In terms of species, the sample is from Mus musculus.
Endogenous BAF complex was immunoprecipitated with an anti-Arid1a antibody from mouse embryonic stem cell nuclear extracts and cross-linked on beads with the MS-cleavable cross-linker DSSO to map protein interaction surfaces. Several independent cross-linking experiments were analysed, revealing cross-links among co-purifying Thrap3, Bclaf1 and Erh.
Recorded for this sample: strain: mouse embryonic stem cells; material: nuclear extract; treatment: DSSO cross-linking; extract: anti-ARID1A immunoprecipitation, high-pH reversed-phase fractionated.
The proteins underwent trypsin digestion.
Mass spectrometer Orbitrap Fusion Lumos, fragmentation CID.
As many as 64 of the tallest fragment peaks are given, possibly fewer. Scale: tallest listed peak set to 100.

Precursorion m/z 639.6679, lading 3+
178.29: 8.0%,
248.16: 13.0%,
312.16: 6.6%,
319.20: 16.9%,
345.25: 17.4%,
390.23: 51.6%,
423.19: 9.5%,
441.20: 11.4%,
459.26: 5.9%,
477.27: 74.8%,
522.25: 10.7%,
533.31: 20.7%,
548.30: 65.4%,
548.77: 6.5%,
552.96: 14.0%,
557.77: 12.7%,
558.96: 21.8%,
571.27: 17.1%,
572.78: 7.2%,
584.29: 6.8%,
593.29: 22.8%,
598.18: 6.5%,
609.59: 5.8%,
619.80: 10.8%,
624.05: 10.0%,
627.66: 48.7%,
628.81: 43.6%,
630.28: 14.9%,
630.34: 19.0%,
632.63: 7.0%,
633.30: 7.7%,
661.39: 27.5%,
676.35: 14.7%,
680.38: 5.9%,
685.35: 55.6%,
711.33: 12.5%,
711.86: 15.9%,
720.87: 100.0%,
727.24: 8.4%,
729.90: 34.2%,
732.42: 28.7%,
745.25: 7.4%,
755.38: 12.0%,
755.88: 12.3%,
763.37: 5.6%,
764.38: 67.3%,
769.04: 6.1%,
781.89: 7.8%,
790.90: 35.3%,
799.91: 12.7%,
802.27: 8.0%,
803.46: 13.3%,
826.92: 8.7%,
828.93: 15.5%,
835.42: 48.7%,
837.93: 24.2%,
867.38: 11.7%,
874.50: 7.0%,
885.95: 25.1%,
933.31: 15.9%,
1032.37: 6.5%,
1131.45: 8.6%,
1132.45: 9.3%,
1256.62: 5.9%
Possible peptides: {"EISEGNVATAAAAALASAATK": 0.99}
Modified residues: none
Chemical formula: C80H137N23O31
Theoretical neutral mass: 1915.9851 Da
Error: -1.7 ppm
Share of listed intensity explained: 35%
Protein's organism: Mus musculus
Precursor neutral mass: 1915.982 Da
Cleavage: one end was not made by the enzyme
Order taken from the database: E1-I2, S3-E4, G5-N6, V7-A11, T20-K21
What each peak is:
248.16  y2
312.16  b3-18
319.20  y3
390.23  y4
441.20  b4-18
459.26  y5-18
477.27  y5
548.30  y6
558.96  y19^3+
630.28  b6
661.39  y7
711.33  b7-18
729.90  y17^2+
732.42  y8
803.46  y9
828.93  y19-18^2+
837.93  y19^2+
874.50  y10
1256.62  b14